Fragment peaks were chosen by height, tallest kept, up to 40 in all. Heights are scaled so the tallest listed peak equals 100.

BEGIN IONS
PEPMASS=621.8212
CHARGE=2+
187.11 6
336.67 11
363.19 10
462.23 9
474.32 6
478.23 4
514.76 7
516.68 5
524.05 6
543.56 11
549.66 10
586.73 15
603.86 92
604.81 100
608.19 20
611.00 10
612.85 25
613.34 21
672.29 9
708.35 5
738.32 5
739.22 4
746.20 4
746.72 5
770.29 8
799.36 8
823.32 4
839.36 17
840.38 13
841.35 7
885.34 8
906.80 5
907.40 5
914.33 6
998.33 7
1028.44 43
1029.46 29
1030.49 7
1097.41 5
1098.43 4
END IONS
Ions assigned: 187.11 is a2 | 514.76 is y9^2 | 612.85 is p-H2O^2 | 770.29 is b6 | 799.36 is y7 | 823.32 is b7-H2O | 841.35 is b7 | 914.33 is y8 | 1028.44 is y9 | 1029.46 is y9 iso1
Ranked matches:
1. TLNDYYAALAK (prob. 0.99)
Modifications: none
Chemical formula: C57H87N13O18
Calculated mass: 1241.6292 Da
Cleavages seen: 5 of 10
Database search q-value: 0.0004
Protein: Transcription initiation factor IIE subunit alpha (TFA1, P36100)
Protein positions: 356-366

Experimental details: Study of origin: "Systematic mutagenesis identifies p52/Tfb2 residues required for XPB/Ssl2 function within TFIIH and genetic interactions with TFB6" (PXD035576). The sample was taken from Saccharomyces cerevisiae. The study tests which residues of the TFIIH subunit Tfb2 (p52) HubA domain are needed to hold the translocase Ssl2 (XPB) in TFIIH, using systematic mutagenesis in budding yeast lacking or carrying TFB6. The sample was digested using trypsin. MS/MS acquired on Orbitrap Eclipse. Fragments were measured at unit resolution, so match them within 0.5 m/z.